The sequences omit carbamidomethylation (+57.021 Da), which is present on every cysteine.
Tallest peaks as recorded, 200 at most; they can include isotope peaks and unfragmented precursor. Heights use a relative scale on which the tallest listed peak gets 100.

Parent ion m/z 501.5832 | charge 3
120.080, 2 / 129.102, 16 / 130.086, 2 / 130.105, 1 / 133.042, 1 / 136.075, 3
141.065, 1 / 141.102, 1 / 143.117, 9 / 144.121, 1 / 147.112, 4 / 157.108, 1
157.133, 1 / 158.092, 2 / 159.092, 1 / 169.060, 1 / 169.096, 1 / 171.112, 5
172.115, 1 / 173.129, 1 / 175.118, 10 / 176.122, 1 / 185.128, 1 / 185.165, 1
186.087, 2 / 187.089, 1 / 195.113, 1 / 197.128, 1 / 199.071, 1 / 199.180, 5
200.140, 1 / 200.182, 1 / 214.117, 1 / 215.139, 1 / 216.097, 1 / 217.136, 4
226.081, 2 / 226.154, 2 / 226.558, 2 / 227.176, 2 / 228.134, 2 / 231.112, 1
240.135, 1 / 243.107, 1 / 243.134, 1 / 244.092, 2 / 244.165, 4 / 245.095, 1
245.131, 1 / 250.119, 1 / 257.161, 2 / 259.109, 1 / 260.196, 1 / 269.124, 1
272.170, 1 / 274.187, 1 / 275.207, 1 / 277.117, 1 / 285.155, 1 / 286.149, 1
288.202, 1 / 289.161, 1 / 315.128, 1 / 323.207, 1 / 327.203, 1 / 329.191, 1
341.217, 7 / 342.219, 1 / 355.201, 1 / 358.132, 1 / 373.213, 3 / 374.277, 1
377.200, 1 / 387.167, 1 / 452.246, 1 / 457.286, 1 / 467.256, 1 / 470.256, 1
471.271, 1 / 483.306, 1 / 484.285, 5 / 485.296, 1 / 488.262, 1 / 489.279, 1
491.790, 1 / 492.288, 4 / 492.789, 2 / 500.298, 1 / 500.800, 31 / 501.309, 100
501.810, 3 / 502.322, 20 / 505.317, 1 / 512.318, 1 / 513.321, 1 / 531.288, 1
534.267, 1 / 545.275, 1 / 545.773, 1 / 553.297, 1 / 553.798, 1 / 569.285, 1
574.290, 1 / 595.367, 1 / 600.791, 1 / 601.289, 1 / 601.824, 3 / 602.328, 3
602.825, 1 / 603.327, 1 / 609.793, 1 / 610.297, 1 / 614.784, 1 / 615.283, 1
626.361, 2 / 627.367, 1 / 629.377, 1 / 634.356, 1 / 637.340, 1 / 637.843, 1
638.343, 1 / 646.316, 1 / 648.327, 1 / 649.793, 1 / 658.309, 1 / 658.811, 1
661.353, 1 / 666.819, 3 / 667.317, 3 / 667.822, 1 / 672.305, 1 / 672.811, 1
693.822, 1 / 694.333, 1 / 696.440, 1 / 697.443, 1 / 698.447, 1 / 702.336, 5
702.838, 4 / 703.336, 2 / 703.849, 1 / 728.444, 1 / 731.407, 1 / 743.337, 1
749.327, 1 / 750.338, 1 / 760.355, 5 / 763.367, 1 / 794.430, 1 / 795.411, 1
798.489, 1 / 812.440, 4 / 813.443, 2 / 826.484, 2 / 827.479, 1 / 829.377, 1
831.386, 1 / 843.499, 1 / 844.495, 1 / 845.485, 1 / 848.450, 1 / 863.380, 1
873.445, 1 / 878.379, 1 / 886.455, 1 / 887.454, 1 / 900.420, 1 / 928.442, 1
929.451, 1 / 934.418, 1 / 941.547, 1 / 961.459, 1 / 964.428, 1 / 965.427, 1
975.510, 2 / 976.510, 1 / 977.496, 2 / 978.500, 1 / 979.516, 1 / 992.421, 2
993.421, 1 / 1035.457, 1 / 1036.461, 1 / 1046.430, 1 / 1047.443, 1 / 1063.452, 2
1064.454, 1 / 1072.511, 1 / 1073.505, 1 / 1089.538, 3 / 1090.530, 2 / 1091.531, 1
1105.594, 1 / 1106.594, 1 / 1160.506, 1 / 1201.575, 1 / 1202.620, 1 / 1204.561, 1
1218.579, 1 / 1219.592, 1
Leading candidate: VANENYWREPPK
Chance of being right: 0.99
Molecular formula: C68H99N19O20
Mass error: -2.4 ppm
Explained intensity: 26%
Taxon: Fervidobacterium pennivorans
Interpreted peaks: 147.112 is y1 | 244.165 is y2 | 341.217 is y3 | 470.256 is y4 | 626.361 is y5 | 812.440 is y6 | 975.510 is y7 | 1089.538 is y8 | 545.275 is y8++ | 1218.579 is y9 | 609.793 is y9++ | 666.819 is y10++ | 702.336 is y11++ | 171.112 is b2 | 285.155 is b3 | 129.102 is y1-H2O | 130.086 is y1-NH3 | 226.154 is y2-H2O | 323.207 is y3-H2O | 452.246 is y4-H2O | 794.430 is y6-H2O | 795.411 is y6-NH3 | 1072.511 is y8-NH3 | 600.791 is y9-H2O++ | 658.309 is y10-NH3++ | 693.822 is y11-NH3++ | 143.117 is a2 | 257.161 is a3 | 315.128 is internal ANE | 358.132 is internal NEN | 569.285 is internal WREP | 136.075 is Imm-Y | 159.092 is Imm-W | 130.105 is y1-H2O M+1 | 144.121 is a2 M+1 | 172.115 is b2 M+1 | 342.219 is y3 M+1 | 545.773 is y8++ M+1 | 601.289 is y9-H2O++ M+1 | 610.297 is y9++ M+1 | 627.367 is y5 M+1 | 658.811 is y10-NH3++ M+1 | 667.317 is y10++ M+1 | 667.822 is y10++ M+2 | 702.838 is y11++ M+1 | 703.336 is y11++ M+2 | 813.443 is y6 M+1 | 976.510 is y7 M+1 | 1073.505 is y8-NH3 M+1 | 1219.592 is y9 M+1

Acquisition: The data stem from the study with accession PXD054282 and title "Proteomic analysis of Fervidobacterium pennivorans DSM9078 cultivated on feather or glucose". Species sampled: Fervidobacterium pennivorans DSM 9078. Experimental condition: strain: DSM 9078; genome: CP003260. Proteins were subjected to digestion with trypsin. Instrument for these spectra: Orbitrap Exploris 480.